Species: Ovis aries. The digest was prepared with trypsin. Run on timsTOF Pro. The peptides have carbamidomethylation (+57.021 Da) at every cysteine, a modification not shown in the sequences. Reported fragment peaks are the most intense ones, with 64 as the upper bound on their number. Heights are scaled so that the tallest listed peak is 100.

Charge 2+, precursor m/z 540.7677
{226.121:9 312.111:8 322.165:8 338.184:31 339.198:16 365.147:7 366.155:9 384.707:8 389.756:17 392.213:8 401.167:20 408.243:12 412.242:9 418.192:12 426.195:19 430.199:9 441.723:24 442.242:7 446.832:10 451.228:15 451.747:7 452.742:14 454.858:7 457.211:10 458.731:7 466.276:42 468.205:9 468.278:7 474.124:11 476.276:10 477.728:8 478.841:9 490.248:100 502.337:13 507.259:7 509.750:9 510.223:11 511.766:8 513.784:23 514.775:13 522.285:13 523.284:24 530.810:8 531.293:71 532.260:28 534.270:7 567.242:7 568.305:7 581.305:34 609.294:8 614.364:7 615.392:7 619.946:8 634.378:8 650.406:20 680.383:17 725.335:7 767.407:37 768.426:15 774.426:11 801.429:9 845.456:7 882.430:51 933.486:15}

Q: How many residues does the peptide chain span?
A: It has 9 residues.

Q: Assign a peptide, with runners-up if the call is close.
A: TPDSVDYRK
How sure: 99%

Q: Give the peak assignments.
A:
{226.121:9[none] 312.111:8[none] 322.165:8[none] 338.184:31[none] 339.198:16[none] 365.147:7[none] 366.155:9[none] 384.707:8[none] 389.756:17[none] 392.213:8[none] 401.167:20[b4] 408.243:12[none] 412.242:9[none] 418.192:12[none] 426.195:19[none] 430.199:9[none] 441.723:24[y7^2+] 442.242:7[none] 446.832:10[none] 451.228:15[none] 451.747:7[none] 452.742:14[none] 454.858:7[none] 457.211:10[none] 458.731:7[none] 466.276:42[y3] 468.205:9[none] 468.278:7[none] 474.124:11[none] 476.276:10[none] 477.728:8[none] 478.841:9[none] 490.248:100[y8^2+] 502.337:13[none] 507.259:7[none] 509.750:9[none] 510.223:11[none] 511.766:8[none] 513.784:23[none] 514.775:13[none] 522.285:13[none] 523.284:24[none] 530.810:8[none] 531.293:71[none] 532.260:28[p-NH3^2+] 534.270:7[int. VDYR] 567.242:7[none] 568.305:7[none] 581.305:34[y4] 609.294:8[none] 614.364:7[none] 615.392:7[none] 619.946:8[none] 634.378:8[none] 650.406:20[none] 680.383:17[y5] 725.335:7[none] 767.407:37[y6] 768.426:15[none] 774.426:11[none] 801.429:9[none] 845.456:7[none] 882.430:51[y7] 933.486:15[none]}

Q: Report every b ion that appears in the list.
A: b4.

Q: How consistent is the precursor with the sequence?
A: Error in ppm: -3.6 (calculated m/z 540.7696).

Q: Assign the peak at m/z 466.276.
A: The peak at m/z 466.276 belongs to y3, i.e. the last 3 residues (YRK), charge 1+.